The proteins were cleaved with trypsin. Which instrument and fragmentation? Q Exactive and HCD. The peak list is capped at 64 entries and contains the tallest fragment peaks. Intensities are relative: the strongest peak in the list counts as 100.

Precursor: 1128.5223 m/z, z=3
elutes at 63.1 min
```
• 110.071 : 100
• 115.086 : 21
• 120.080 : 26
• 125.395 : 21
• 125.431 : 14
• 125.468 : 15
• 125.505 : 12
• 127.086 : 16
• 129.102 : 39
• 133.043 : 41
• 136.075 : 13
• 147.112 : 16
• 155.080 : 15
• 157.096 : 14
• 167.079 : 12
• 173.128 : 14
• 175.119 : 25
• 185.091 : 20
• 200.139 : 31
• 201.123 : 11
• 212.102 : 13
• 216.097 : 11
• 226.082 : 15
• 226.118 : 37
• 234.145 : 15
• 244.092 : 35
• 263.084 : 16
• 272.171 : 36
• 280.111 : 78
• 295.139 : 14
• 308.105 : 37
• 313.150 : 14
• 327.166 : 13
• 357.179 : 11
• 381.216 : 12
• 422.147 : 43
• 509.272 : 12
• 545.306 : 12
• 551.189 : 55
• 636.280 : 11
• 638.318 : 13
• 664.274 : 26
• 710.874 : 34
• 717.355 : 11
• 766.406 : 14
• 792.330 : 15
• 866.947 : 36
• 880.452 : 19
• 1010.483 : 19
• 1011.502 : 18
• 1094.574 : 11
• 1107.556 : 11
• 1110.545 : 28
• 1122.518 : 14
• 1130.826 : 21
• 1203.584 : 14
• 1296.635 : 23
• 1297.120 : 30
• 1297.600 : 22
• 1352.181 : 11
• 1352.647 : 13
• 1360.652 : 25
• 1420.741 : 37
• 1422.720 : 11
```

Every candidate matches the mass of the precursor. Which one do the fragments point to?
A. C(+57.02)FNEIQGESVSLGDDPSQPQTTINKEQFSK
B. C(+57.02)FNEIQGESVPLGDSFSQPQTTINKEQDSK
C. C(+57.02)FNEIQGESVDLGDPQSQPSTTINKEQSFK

Option A: C(+57.02)FNEIQGESVSLGDDPSQPQTTINKEQFSK. Matched b and y ions per candidate: 21 for A, 11 for B and 16 for C.

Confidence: almost certain, 99%
Identified fragments: 120.08 (immonium F) | 129.10 (y1-18) | 133.04 (a1) | 147.11 (y1) | 157.10 (internal PS-28) | 173.13 (internal SL-28) | 185.09 (internal PS) | 201.12 (internal SL) | 216.10 (internal SQ) | 226.08 (internal NE-18) | 226.12 (internal QP) | 234.15 (y2) | 244.09 (internal NE) | 280.11 (a2) | 295.14 (internal PSQ-18) | 308.11 (b2) | 313.15 (internal PSQ) | 327.17 (internal PQT) | 357.18 (internal NEI) | 381.22 (y3) | 422.15 (b3) | 509.27 (y4) | 551.19 (b4) | 636.28 (a5) | 638.32 (y5) | 664.27 (b5) | 710.87 (y12(2+)) | 766.41 (y6) | 792.33 (b6) | 866.95 (y15(2+)) | 880.45 (y7) | 1010.48 (y18(2+)) | 1094.57 (y9) | 1110.55 (y20(2+)) | 1122.52 (prec-18(3+)) | 1203.58 (y22(2+)) | 1296.64 (y24(2+)) | 1360.65 (y25(2+)) | 1420.74 (y12)